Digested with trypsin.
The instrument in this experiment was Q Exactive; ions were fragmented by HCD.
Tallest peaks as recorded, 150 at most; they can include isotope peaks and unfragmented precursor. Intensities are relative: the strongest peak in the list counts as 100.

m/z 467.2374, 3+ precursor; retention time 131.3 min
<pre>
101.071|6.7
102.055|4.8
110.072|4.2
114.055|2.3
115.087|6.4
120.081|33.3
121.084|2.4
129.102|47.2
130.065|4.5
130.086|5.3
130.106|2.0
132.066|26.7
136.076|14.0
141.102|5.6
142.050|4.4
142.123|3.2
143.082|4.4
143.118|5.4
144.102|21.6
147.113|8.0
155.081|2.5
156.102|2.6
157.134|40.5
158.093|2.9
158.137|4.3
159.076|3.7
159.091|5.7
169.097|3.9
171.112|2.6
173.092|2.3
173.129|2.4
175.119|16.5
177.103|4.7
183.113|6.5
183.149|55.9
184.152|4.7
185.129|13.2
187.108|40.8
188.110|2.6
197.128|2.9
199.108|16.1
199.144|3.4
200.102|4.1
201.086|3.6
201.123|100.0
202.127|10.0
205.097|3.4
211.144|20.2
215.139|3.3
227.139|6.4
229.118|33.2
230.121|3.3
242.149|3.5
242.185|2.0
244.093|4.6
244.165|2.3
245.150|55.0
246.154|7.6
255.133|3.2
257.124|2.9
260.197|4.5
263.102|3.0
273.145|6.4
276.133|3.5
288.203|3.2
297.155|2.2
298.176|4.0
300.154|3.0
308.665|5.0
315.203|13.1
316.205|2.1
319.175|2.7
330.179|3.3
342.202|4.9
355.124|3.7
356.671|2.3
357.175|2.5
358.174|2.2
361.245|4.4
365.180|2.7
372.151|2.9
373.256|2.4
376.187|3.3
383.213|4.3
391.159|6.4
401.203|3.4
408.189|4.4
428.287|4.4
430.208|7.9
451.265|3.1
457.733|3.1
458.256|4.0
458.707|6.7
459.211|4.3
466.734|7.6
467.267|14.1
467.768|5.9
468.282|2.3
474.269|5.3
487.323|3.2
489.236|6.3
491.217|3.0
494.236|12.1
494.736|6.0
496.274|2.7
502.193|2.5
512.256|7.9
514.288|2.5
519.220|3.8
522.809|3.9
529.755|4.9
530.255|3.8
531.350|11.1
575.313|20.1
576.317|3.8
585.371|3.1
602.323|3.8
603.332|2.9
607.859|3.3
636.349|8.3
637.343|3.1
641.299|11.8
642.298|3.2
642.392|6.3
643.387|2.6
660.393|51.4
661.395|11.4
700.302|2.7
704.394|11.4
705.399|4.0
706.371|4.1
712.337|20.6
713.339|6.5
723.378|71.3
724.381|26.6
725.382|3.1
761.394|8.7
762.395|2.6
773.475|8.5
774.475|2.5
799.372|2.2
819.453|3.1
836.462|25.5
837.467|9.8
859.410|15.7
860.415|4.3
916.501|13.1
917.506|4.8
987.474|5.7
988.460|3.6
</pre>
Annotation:
y1+ +R	175.12
y3+ +HA	383.21
y4+ +E	512.26
y5+ +E	641.30
y6+ +A	712.34
y6++	356.67
y7+ +F	859.41
y7++	430.21
y9+ +AG	987.47
y9++	494.24
y10++ +A	529.76
b2+ +DL	229.12
b3+ +L	342.20
y1-NH3+	158.09
a2+	201.12
int. AAG	200.10
int. AGF	276.13
E immonium	102.06
H immonium	110.07
F immonium	120.08
F immonium M+1	121.08
a2+ M+1	202.13
b2+ M+1	230.12
y9++ M+1	494.74
y10++ M+1	530.26
y5+ M+1	642.30
y6+ M+1	713.34
y7+ M+1	860.42
Candidate: DLLAAGFAEEHAR 99%
Mods: none
Precursor mass error: +0.9 ppm
Matched intensity: 25%
Cleavages seen: 9 of 12
Order not fixed by the main ion series: D1-L2, A5-G6, H11-A12